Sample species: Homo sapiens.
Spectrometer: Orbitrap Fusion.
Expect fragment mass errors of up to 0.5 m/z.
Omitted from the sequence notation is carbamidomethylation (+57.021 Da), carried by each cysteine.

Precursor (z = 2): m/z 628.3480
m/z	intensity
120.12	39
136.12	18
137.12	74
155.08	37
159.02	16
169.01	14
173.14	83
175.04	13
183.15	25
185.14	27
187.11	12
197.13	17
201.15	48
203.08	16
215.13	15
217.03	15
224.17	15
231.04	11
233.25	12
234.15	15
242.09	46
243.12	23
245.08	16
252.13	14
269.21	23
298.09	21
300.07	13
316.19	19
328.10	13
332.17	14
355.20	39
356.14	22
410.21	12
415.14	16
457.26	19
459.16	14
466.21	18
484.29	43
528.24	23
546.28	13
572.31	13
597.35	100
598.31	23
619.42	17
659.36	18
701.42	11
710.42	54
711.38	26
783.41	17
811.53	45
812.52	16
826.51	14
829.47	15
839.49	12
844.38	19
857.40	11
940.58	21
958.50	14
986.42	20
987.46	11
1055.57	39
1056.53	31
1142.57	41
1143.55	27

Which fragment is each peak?
- y5, 597.35
- a2, 173.14
- y1-H2O, 137.12
- y6, 710.42
- b2, 201.15
- y2, 242.09
- y7, 811.53
- y4, 484.29
- y10, 1142.57
- y3, 355.20
- y9, 1055.57
- y1, 155.08
- y9 13C, 1056.53
- y10 13C, 1143.55
- y6 13C, 711.38
- b2-H2O, 183.15
- b5-H2O or y9++, 528.24
- y5 13C, 598.31
- b3-H2O, 298.09
- y8, 940.58
- b3, 316.19
- y4-H2O, 466.21
- b6, 659.36
- precursor-H2O++, 619.42
- y7 13C, 812.52
- y2-H2O, 224.17
- b5, 546.28

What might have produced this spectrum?
1. LSDETLLEISK(+8.01) (prob. 0.99)

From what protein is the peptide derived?
Hexokinase-2 (HK2, P52789), residues 31 to 41.